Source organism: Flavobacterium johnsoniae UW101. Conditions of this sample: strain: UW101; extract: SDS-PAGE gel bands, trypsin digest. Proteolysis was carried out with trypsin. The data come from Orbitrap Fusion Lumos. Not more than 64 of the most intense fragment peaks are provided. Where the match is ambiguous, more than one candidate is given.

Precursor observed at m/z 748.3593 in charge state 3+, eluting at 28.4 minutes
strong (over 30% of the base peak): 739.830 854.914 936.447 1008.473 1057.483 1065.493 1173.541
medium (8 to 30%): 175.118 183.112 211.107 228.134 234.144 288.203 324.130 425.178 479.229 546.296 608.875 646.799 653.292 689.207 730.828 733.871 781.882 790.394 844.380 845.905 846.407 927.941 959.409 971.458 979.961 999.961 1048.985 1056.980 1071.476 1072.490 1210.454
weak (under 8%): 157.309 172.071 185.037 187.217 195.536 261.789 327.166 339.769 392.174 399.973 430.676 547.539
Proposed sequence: INGSYENSESFRDVVKNER
Confidence: 90%
Modified residues: none; Chemical formula: C94H147N29O35; Monoisotopic mass: 2242.0614 Da; Intensity explained: 55%; Backbone bonds with an ion: 8 of 18; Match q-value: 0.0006; Neutral mass: 2242.056 Da
Interpreted peaks:
* 1008.473 = y17^2
* 936.447 = y15^2
* 1065.493 = y18^2
* 1057.483 = y18-NH3^2 13C
* 854.914 = y14^2
* 979.961 = y16^2
* 790.394 = y13^2
* 1056.980 = y18-NH3^2
* 228.134 = b2
* 211.107 = b2-NH3
* 999.961 = y17-NH3^2
* 175.118 = y1
* 927.941 = y15-NH3^2
* 846.407 = y14-NH3^2
* 781.882 = y13-NH3^2
* 845.905 = y14-H2O^2
* 546.296 = y4
* 172.071 = int NG
Probably mixed in: EGHTLDFEGNYSK [z=2] - y2 234.144, b3 324.130, b4 425.178, b6 653.292, y7 844.380, y8 959.409, y9 1072.490, y10 1173.541